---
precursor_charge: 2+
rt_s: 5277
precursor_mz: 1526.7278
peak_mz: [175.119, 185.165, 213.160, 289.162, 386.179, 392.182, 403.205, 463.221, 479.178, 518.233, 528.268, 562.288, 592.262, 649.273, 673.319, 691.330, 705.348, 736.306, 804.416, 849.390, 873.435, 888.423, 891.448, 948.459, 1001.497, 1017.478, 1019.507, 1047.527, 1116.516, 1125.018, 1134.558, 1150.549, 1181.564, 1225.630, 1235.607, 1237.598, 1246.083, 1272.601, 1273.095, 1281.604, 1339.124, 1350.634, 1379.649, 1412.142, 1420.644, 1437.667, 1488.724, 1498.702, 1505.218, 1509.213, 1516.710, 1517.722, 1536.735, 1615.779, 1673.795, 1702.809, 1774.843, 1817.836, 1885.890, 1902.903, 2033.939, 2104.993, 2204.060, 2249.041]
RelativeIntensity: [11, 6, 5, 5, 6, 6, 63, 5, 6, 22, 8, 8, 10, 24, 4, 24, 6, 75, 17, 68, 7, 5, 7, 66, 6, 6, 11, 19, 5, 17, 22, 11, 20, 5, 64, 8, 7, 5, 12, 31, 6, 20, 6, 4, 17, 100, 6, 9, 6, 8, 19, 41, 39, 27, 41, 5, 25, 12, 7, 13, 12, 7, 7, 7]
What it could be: {"VLYDAELSQMQTHVSDTSVVLSMDNNR": "99%"}
Molecular formula: C127H206N36O47S2
Intensity explained: 95%
Bond coverage: 25 of 26
Source protein: Keratin, type II cytoskeletal 4 (KRT4, P19013)
Residues: 274-300
Protein's organism: Homo sapiens
Observed mass: 3051.441 Da
Order not fixed by the main ion series: V1-L2
Explained peaks: 175.119 -> y1; 185.165 -> a2; 213.160 -> b2; 289.162 -> y2; 386.179 -> y3-NH3; 392.182 -> int(LYD); 403.205 -> y3; 463.221 -> int(LYDA); 479.178 -> int(YDAE); 518.233 -> y4; 562.288 -> b5; 649.273 -> y5; 673.319 -> b6-H2O; 691.330 -> b6; 736.306 -> y6; 804.416 -> b7; 849.390 -> y7; 873.435 -> b8-H2O; 891.448 -> b8; 948.459 -> y8; 1001.497 -> b9-H2O; 1017.478 -> y18^2; 1019.507 -> b9; 1047.527 -> y9; 1116.516 -> y20-NH3^2; 1125.018 -> y20^2; 1134.558 -> y10; 1150.549 -> b10; 1181.564 -> y21^2; 1235.607 -> y11; 1246.083 -> y22^2; 1272.601 -> y23-H2O^2; 1273.095 -> y23-NH3^2; 1281.604 -> y23^2; 1339.124 -> y24^2; 1350.634 -> y12; 1379.649 -> b12; 1412.142 -> y25-NH3^2; 1420.644 -> y25^2; 1437.667 -> y13; 1488.724 -> a13; 1498.702 -> b13-H2O; 1516.710 -> b13; 1517.722 -> precursor-H2O^2; 1536.735 -> y14; 1615.779 -> b14; 1673.795 -> y15; 1702.809 -> b15; 1774.843 -> y16; 1817.836 -> b16; 1885.890 -> y17-NH3; 1902.903 -> y17; 2033.939 -> y18; 2104.993 -> b19; 2204.060 -> b20; 2249.041 -> y20

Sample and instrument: Sample species: Homo sapiens. Sample details: material: saliva; clinical group: healthy. The peptides come from proteins digested with trypsin. The data were collected using HCD fragmentation.